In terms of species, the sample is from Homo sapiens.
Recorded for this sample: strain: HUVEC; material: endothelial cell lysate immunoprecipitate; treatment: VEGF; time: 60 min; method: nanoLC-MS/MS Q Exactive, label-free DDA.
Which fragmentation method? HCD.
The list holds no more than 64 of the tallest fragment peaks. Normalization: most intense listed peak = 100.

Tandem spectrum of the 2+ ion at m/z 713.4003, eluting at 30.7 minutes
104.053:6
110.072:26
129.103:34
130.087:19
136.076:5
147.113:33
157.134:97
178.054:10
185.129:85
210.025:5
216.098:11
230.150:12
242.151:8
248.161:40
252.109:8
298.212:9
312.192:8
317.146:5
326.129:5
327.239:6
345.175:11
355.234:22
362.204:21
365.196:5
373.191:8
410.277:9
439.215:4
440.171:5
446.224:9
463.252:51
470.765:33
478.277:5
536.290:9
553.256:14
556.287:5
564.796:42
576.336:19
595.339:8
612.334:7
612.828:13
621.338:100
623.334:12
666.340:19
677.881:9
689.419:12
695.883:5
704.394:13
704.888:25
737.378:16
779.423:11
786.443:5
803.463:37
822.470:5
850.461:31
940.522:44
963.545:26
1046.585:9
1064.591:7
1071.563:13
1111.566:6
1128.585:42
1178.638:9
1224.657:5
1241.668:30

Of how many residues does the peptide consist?
The peptide is 13 residues long.

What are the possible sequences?
AILGMHNLITNTK [99%]

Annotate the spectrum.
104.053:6 Imm-M
110.072:26 Imm-H
129.103:34 y1-H2O
130.087:19 y1-NH3
136.076:5 ?
147.113:33 y1
157.134:97 a2
178.054:10 ?
185.129:85 b2
210.025:5 ?
216.098:11 int(TN)
230.150:12 y2-H2O
242.151:8 ?
248.161:40 y2
252.109:8 int(HN)
298.212:9 b3
312.192:8 ?
317.146:5 int(TNT)
326.129:5 int(GMH)
327.239:6 a4
345.175:11 y3-NH3
355.234:22 b4
362.204:21 y3
365.196:5 int(HNL)
373.191:8 ?
410.277:9 ?
439.215:4 int(LGMH)
440.171:5 int(GMHN)
446.224:9 y4-NH3
463.252:51 y4
470.765:33 y8²⁺
478.277:5 int(HNLI)
536.290:9 y9²⁺
553.256:14 ?
556.287:5 y10-NH3²⁺
564.796:42 y10²⁺
576.336:19 y5
595.339:8 a6
612.334:7 y11-H2O²⁺
612.828:13 y11-NH3²⁺
621.338:100 y11²⁺
623.334:12 b6
666.340:19 ?
677.881:9 y12²⁺
689.419:12 y6
695.883:5 ?
704.394:13 precursor-H2O²⁺
704.888:25 precursor-NH3²⁺
737.378:16 b7
779.423:11 ?
786.443:5 y7-NH3
803.463:37 y7
822.470:5 a8
850.461:31 b8
940.522:44 y8
963.545:26 b9
1046.585:9 b10-H2O
1064.591:7 b10
1071.563:13 y9
1111.566:6 y10-NH3
1128.585:42 y10
1178.638:9 b11
1224.657:5 ?
1241.668:30 y11

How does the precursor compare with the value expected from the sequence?
Theoretical m/z = 713.3978, thus error = +3.6 ppm.

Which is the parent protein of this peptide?
Tropomodulin-3 (TMOD3, Q9NYL9), residues 136 to 148.

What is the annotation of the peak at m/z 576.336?
Assignment for m/z 576.336: y5, i.e. the last 5 residues (ITNTK), charge 1+.